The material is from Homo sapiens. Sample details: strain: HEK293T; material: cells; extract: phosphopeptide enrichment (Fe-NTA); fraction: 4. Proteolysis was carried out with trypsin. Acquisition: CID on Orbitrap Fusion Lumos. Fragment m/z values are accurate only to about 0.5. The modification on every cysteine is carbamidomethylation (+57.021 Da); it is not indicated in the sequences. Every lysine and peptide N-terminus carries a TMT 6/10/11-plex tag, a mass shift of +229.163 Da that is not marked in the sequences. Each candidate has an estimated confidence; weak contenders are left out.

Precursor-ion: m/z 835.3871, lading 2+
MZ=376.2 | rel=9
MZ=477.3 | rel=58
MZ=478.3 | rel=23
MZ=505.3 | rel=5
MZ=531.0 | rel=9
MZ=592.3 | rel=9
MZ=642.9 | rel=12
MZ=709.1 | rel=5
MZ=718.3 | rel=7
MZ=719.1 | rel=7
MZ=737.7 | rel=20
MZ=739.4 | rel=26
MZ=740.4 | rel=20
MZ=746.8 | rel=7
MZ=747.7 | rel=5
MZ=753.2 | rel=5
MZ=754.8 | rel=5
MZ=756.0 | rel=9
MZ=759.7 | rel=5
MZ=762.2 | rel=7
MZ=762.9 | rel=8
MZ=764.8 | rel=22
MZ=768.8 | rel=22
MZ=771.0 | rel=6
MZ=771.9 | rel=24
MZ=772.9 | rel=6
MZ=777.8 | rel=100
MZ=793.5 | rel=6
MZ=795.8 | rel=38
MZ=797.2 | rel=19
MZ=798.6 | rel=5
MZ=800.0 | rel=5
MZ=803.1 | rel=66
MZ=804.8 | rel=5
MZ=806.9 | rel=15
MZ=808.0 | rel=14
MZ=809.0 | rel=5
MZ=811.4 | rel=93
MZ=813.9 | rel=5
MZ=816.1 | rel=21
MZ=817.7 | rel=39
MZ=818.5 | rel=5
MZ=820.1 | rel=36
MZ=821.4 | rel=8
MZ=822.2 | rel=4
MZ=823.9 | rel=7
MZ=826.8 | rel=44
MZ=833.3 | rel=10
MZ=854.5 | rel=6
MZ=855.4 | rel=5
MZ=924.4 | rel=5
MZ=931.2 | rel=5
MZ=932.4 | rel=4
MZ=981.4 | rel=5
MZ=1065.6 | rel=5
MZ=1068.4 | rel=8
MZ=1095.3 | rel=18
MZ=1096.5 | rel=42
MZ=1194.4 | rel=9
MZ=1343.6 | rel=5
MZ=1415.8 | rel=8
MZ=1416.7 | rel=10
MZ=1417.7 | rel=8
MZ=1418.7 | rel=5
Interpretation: SSTS(ph)GSDFDTK
Probability: 0.60
Other possibilities: SS(ph)TSGSDFDTK, 0.15; S(ph)STSGSDFDTK, 0.10; SST(ph)SGSDFDTK, 0.10
Same sequence; the site is what is uncertain.
From protein: Transcriptional regulator ATRX (ATRX, P46100); Location: 783-793; Organism: Homo sapiens; Precursor neutral mass: 1668.760 Da
Assigned peaks (first sequence): {"592.3": "y3", "739.4": "y4", "854.5": "y5", "505.3": "b3", "816.1": "b6", "931.2": "b7", "924.4": "y6-NH3", "981.4": "y7-NH3", "718.3": "b6-H3PO4", "833.3": "b7-H3PO4", "1095.3": "b9-H3PO4", "376.2": "y1 or a2", "477.3": "y2 or a3", "826.8": "precursor-H2O++"}